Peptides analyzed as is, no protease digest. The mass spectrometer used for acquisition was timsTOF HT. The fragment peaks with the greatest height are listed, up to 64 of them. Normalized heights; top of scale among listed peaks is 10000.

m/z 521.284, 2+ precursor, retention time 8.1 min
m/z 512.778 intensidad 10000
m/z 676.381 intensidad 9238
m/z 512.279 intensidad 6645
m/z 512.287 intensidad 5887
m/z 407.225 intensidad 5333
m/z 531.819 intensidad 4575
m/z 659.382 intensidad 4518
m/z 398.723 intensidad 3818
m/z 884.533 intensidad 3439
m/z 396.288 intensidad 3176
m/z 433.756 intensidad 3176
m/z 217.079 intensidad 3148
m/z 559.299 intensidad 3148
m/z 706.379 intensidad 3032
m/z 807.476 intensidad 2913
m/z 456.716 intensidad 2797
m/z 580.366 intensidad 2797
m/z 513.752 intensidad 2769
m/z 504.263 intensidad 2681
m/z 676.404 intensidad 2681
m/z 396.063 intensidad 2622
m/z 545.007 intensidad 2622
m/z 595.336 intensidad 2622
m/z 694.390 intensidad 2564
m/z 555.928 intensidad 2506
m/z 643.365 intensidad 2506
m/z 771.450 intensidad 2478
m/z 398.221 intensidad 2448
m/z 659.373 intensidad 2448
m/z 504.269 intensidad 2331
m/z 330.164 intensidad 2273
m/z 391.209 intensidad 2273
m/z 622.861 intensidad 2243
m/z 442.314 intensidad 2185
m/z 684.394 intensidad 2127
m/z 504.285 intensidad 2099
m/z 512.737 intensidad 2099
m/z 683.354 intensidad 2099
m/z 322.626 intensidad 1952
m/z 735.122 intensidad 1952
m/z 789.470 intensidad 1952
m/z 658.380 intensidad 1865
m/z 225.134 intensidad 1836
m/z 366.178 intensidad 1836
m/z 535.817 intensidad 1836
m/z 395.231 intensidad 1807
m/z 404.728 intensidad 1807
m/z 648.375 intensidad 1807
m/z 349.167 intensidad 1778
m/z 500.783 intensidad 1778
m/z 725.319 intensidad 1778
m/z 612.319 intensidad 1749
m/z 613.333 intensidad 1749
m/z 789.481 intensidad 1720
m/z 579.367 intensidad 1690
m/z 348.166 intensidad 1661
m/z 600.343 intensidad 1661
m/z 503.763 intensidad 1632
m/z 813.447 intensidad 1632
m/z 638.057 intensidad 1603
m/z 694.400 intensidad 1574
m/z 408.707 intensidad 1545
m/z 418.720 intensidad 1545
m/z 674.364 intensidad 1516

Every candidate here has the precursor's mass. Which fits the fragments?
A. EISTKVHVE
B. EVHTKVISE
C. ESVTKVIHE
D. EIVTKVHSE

The answer is B, EVHTKVISE. Matches (b and y ions) = 4 for A, 6 for B, 1 for C and 1 for D.

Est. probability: 0.98
Interpreted peaks:
| m/z | ion |
|---|---|
| 676.381 | y6 |
| 512.279 | precursor-18^2+ |
| 407.225 | y7^2+ |
| 217.079 | y2-18 |
| 807.476 | b7 |
| 694.390 | b6 |
| 398.221 | y7-18^2+ |
| 330.164 | y3-18 |
| 789.470 | b7-18 |
| 658.380 | y6-18 |
| 366.178 | b3 |
| 395.231 | b7-18^2+ |
| 348.166 | b3-18 |
| 813.447 | y7 |